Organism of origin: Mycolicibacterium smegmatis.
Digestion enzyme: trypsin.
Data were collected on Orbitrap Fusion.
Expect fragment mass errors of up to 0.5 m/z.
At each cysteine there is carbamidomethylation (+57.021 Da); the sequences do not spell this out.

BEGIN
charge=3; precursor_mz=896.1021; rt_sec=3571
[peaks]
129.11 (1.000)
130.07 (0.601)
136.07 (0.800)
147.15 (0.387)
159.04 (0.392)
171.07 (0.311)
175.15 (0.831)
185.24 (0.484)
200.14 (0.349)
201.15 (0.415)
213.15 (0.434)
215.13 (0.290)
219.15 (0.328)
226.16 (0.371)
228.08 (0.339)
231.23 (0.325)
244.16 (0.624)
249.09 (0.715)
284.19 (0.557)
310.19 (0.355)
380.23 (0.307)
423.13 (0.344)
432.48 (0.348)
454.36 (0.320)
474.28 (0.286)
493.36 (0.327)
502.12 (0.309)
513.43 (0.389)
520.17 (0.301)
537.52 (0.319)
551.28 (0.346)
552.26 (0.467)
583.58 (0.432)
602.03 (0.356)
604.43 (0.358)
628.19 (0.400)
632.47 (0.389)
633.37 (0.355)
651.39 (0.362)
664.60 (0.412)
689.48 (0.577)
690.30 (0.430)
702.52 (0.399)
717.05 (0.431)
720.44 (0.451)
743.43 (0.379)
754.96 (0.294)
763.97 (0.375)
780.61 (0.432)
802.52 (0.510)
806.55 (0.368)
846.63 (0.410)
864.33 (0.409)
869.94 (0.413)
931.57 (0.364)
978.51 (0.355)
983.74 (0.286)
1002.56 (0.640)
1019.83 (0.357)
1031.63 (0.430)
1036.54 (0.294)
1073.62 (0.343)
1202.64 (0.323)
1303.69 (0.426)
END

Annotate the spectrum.
129.11 is y1-H2O, 136.07 is immonium Y, 147.15 is y1, 310.19 is y2, 513.43 is b9++, 552.26 is y4, 628.19 is b12++, 689.48 is y5, 717.05 is y12++, 720.44 is b6, 802.52 is y6, 931.57 is y7, 983.74 is y18++, 1002.56 is y8, 1073.62 is y9, 1202.64 is y10, 1303.69 is y11

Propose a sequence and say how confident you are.
LYDKLSGM[+15.9949]TGTAETEAAELHEIYK (prob. 0.99)

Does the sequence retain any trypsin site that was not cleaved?
1, after K4.

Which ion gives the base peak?
Assignment for m/z 129.11: y1-H2O, i.e. the last residue (K), charge 1+ after loss of water.

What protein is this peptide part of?
Protein translocase subunit SecA 1 (secA1, P71533), residues 361 to 384.